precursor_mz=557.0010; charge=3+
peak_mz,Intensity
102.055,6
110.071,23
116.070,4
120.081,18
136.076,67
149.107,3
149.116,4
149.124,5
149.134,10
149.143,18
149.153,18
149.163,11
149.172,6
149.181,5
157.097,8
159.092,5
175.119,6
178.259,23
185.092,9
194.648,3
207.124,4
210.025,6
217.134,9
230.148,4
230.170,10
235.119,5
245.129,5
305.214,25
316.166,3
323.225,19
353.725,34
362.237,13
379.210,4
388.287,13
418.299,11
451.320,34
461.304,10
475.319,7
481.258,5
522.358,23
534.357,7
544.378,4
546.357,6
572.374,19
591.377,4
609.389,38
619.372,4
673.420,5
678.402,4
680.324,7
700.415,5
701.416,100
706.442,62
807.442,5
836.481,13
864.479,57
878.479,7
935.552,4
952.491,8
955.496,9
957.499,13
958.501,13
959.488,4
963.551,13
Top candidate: [TMTpro]-GPLEYVPSAK[TMTpro] - secure, 99%
Chemical formula: C65[13C]14H127N13[15N]4O21
Calculated monoisotopic mass: 1667.9744 Da
Error: +4.1 ppm
Matched intensity: 59%
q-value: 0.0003
Organism: Mus musculus
Measured neutral mass: 1667.981 Da
Residues whose order the peaks leave open: P2-L3
Annotated peaks:
m/z 102.055: imm(E)
m/z 136.076: imm(Y)
m/z 157.097: int PS-CO
m/z 185.092: int PS
m/z 305.214: cleaved tag
m/z 353.725: y4++
m/z 362.237: b1
m/z 451.320: y1
m/z 522.358: y2
m/z 544.378: a3
m/z 572.374: b3
m/z 591.377: y3-H2O
m/z 609.389: y3
m/z 673.420: a4
m/z 701.416: b4
m/z 706.442: y4
m/z 836.481: a5
m/z 864.479: b5
m/z 935.552: a6
m/z 963.551: b6

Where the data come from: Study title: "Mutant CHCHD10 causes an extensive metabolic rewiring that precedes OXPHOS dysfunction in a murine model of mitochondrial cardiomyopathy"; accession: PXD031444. The sample under study is from Mus musculus. The sample: material: heart. Proteolytic enzyme: trypsin. Note that the data were acquired on Orbitrap Fusion Lumos with HCD fragmentation.